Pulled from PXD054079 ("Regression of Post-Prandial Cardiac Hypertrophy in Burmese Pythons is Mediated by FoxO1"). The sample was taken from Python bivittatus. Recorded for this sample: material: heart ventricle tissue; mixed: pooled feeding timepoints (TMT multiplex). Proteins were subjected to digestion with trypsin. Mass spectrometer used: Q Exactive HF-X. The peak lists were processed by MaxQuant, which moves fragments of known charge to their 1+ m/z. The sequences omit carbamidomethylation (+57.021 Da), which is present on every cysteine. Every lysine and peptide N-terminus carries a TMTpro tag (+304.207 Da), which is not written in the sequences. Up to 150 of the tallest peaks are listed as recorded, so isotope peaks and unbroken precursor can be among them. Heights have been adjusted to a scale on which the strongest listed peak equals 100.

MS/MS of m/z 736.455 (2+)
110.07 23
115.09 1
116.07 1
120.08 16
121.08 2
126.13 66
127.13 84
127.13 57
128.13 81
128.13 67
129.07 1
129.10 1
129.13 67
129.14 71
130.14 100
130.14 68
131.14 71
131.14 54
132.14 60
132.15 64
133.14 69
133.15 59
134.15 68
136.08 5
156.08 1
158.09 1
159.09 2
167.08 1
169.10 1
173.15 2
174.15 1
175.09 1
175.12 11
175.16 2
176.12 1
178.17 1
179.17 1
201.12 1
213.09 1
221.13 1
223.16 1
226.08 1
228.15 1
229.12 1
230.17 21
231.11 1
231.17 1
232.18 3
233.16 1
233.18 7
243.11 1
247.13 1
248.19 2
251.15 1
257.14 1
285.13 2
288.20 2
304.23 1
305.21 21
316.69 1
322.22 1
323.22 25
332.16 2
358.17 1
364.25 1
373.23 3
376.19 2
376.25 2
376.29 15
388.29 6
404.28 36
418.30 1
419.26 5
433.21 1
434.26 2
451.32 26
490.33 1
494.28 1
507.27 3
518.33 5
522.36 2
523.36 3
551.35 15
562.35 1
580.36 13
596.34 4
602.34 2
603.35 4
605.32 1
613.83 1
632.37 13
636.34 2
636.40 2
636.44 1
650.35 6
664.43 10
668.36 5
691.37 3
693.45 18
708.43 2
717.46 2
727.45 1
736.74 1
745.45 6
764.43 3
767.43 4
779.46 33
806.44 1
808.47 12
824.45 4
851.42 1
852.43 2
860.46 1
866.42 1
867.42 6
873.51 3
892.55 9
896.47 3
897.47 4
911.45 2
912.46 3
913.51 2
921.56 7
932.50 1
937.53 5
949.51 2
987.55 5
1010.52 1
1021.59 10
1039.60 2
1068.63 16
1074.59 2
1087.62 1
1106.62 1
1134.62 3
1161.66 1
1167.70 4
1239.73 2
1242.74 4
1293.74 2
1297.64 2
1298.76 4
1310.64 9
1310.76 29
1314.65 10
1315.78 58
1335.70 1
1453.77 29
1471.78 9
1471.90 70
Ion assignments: Imm-F at 120.08, Imm-F iso1 at 121.08, tag reporter at 126.13, tag reporter at 127.13, tag reporter at 127.13, tag reporter at 128.13, tag reporter at 128.13, tag reporter at 129.13, tag reporter at 129.14, tag reporter at 130.14, tag reporter at 130.14, tag reporter at 131.14, tag reporter at 131.14, tag reporter at 132.14, tag reporter at 132.15, tag reporter at 133.14, tag reporter at 133.15, tag reporter at 134.15, tag ion at 305.21, FLD internal at 376.19, a1 at 376.29, b1 at 404.28, y1 at 451.32, a2 at 523.36, b2 at 551.35, y2-H2O at 562.35, y2 at 580.36, a3 at 636.44, b3 at 664.43, y3 at 693.45, parent-H2O(2+) at 727.45, b4 at 779.46, y4 at 808.47, b5 at 892.55, y5 at 921.56, b6 at 1021.59, y6 at 1068.63, parent at 1471.90
Peptide call: VFLDIEK 0.99
Elemental formula: C57[13C]14H116N10[15N]4O18
Calculated mass: 1470.8943 Da
Intensity explained: 76%
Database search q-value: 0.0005
Protein: Alpha-1,4 glucan phosphorylase (PYGL, A0A9F2R5Y2)
Residues: 353-359
Taxon: Python bivittatus
Residues the ladder does not order: none